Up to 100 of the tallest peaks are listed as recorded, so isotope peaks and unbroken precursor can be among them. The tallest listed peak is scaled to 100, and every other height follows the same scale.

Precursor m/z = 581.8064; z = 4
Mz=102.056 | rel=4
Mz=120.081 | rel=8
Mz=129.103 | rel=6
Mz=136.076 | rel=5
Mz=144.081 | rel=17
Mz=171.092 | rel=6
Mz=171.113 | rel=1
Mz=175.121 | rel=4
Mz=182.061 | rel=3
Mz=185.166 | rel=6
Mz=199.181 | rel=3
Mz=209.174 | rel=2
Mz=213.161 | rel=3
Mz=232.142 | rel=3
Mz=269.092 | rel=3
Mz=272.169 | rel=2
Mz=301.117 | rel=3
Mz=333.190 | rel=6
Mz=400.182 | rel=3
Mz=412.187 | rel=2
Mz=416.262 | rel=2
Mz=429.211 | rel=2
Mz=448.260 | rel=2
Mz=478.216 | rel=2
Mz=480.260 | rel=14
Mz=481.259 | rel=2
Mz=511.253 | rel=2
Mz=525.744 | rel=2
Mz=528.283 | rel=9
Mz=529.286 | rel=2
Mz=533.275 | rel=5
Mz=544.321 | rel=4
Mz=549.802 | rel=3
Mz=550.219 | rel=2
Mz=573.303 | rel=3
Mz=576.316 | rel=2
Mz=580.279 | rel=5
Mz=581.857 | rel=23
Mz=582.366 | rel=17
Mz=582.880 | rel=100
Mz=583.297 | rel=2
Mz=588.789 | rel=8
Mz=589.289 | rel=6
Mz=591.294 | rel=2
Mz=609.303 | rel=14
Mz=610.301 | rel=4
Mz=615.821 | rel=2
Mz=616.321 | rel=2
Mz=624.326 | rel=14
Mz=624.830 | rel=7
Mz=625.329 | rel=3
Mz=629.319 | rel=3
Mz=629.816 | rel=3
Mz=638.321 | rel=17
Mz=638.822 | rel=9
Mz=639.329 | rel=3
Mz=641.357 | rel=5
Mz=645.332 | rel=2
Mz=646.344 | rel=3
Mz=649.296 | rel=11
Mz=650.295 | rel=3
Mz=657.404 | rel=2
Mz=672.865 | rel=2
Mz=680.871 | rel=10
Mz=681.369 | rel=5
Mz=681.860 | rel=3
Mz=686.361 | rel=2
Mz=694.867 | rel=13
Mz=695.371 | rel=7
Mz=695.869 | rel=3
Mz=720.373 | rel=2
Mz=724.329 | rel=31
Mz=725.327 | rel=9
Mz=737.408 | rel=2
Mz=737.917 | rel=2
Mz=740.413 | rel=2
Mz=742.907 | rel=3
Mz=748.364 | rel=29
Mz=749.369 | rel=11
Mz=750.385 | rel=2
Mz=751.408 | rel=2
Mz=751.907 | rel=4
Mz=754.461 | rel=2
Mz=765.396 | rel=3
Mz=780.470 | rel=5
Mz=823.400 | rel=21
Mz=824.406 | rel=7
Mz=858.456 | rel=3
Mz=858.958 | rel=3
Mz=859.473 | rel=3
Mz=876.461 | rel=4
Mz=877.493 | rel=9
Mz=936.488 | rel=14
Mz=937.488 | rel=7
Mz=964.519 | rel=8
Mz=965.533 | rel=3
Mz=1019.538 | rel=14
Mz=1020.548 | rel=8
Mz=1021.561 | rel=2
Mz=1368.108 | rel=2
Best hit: DRDYVVKDGQVIIVDEFTGR, near certain
Share of listed intensity explained: 46% | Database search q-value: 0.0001 | Observed mass: 2323.196 Da | Order not fixed by the main ion series: D1-V5, D8-Q10
Explained peaks: imm. E 102.056 | imm. F 120.081 | imm. Y 136.076 | y1 175.121 | int VI-CO 185.166 | int VI 213.161 | y2 232.142 | int DGQ 301.117 | y3 333.190 | int DGQV 400.182 | int KDGQ 429.211 | y4 480.260 | y4 M+1 481.259 | b10²⁺ 588.789 | b10²⁺ M+1 589.289 | y5-H2O 591.294 | y5 609.303 | b11-H2O²⁺ 629.319 | b11-H2O²⁺ M+1 629.816 | b11²⁺ 638.321 | b11²⁺ M+1 638.822 | b11²⁺ M+2 639.329 | b5 649.296 | b5 M+1 650.295 | b12-NH3²⁺ 686.361 | b12²⁺ 694.867 | b12²⁺ M+1 695.371 | b12²⁺ M+2 695.869 | a6 720.373 | y6 724.329 | y6 M+1 725.327 | b6 748.364 | b6 M+1 749.369 | b13²⁺ 751.408 | y7 823.400 | y7 M+1 824.406 | b15²⁺ 858.456 | b15²⁺ M+1 858.958 | b7 876.461 | y8 936.488 | y8 M+1 937.488

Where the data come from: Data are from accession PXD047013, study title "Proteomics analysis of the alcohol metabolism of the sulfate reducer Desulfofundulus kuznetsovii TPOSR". The sample derives from Desulfofundulus sp. TPOSR. The peptides come from proteins digested with trypsin. Setup: Orbitrap Exploris 480, HCD.